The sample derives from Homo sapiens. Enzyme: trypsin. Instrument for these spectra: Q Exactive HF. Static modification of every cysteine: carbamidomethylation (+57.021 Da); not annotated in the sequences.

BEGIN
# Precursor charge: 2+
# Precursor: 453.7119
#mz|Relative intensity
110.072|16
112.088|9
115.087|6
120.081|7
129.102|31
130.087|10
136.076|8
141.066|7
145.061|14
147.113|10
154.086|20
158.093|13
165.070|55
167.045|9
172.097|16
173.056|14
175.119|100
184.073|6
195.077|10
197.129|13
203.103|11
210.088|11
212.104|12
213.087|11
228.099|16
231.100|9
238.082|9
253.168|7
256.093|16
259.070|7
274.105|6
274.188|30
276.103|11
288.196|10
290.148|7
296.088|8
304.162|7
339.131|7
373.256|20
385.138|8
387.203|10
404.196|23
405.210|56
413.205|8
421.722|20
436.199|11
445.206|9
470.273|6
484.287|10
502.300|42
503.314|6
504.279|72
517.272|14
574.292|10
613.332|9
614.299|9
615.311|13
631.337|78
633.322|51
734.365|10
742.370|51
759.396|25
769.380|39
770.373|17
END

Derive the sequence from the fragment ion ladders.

Precursor m/z 453.7119, charge 2+, neutral mass 905.409 Da.

y ions read from the C-terminal end; the starting point is water plus a proton (19.018):
y1 175.119: +156.101 = R
y2 304.162: +129.043 = E
y3 405.210: +101.048 = T
y4 504.279: +99.069 = V
y5 633.322: +129.043 = E
y6 734.365: +101.043 = T
Going from the last y ion to the whole peptide (MH+): 172.05 = a gap that may be D + G (this step gives no order)

b ladder as read from the N-terminus, with a proton (1.007) as the base:
b2 173.056: +172.049 = a gap that may be D + G (this step gives no order)
b3 274.105: +101.049 = T

These steps get as far as <172.049>TEVTER, leaving the gaps open.

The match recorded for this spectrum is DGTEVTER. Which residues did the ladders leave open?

172.049 Da is DG, whose residues add up to 172.048.
The whole peptide comes to 905.409 Da, against 905.409 measured.

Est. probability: 99%
Assignments:
m/z 175.12: y1
m/z 504.28: y4
m/z 405.21: y3
m/z 633.32: y5
m/z 256.09: b3-H2O
m/z 173.06: b2
m/z 145.06: a2
m/z 615.31: y5-H2O
m/z 158.09: y1-NH3
m/z 387.20: y3-H2O
m/z 734.37: y6
m/z 112.09: R-NH3 immonium
m/z 385.14: b4-H2O
m/z 304.16: y2
m/z 274.11: b3